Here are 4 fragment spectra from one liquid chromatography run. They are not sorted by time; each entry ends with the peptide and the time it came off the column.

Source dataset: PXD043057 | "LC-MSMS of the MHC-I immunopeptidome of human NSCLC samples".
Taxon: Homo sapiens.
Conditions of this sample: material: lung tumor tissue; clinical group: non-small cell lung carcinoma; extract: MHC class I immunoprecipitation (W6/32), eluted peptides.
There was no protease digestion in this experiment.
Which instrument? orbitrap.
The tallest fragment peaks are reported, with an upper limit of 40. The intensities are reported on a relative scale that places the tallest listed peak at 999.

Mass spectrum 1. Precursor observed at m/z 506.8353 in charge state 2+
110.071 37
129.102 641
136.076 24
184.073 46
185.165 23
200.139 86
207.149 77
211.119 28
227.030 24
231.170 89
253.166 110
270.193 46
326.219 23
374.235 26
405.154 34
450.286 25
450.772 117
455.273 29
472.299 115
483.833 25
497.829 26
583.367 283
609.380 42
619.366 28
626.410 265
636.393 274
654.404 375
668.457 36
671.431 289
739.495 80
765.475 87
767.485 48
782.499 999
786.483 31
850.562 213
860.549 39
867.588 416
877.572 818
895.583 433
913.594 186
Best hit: IRQGKAKLV - 0.99
Peaks accounted for:
m/z 200.139: internal KA
m/z 231.170: y2
m/z 253.166: b2-NH3
m/z 270.193: b2
m/z 455.273: b4
m/z 497.829: p-H2O^2
m/z 583.367: b5
m/z 626.410: a6
m/z 636.393: b6-H2O
m/z 654.404: b6
m/z 765.475: b7-NH3
m/z 782.499: b7
m/z 867.588: a8
m/z 877.572: b8-H2O
m/z 895.583: b8
Eluted at 18.4 min

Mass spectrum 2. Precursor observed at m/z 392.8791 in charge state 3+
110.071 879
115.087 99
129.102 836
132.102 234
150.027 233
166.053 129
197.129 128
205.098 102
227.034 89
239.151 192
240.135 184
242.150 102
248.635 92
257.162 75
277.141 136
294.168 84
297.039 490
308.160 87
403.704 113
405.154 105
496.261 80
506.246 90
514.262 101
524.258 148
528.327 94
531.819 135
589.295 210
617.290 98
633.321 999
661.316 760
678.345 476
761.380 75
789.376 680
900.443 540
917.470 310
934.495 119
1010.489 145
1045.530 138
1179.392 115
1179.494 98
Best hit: HRETHQKQI - 0.99
Peaks accounted for:
m/z 110.071: imm. H
m/z 132.102: y1
m/z 242.150: y2-H2O
m/z 257.162: internal QK
m/z 277.141: b2-NH3
m/z 294.168: b2
m/z 496.261: a4
m/z 506.246: b4-H2O
m/z 514.262: b8-H2O^2
m/z 524.258: b4
m/z 633.321: a5
m/z 661.316: b5
m/z 761.380: a6
m/z 789.376: b6
m/z 900.443: b7-NH3
m/z 917.470: b7
m/z 1045.530: b8
Eluted at 12.2 min

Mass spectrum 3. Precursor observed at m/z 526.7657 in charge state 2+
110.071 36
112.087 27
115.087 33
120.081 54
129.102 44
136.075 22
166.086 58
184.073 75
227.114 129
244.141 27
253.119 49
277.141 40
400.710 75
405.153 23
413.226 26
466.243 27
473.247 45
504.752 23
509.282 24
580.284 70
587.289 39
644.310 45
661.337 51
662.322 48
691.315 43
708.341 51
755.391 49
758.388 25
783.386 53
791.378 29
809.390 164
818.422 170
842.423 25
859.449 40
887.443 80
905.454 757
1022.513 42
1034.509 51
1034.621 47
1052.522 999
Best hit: SRTQNGRSF - 0.99
Peaks accounted for:
m/z 112.087: imm. R-NH3
m/z 120.081: imm. F
m/z 166.086: y1
m/z 227.114: b2-NH3
m/z 244.141: b2
m/z 253.119: y2
m/z 400.710: b7^2
m/z 466.243: y4
m/z 473.247: b4
m/z 580.284: y5
m/z 587.289: b5
m/z 644.310: b6
m/z 691.315: y6-NH3
m/z 708.341: y6
m/z 783.386: b7-NH3
m/z 791.378: y7-H2O
m/z 809.390: y7
m/z 859.449: a8
m/z 887.443: b8
m/z 1052.522: p
Eluted at 16.2 min

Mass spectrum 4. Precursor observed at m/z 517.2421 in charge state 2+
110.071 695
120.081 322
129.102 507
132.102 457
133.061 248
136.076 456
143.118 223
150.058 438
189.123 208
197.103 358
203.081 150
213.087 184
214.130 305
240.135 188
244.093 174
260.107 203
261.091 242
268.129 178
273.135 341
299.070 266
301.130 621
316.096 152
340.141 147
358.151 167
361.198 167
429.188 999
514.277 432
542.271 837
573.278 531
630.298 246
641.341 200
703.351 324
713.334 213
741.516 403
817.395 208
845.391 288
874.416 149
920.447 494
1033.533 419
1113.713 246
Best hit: HYGAIVDQM - 0.99
Peaks accounted for:
m/z 110.071: imm. H
m/z 136.076: imm. Y
m/z 150.058: y1
m/z 260.107: y2-H2O
m/z 261.091: y2-NH3
m/z 273.135: a2
m/z 301.130: b2
m/z 340.141: b3-H2O
m/z 358.151: b3
m/z 429.188: b4
m/z 514.277: a5
m/z 542.271: b5
m/z 641.341: b6
Eluted at 41.7 min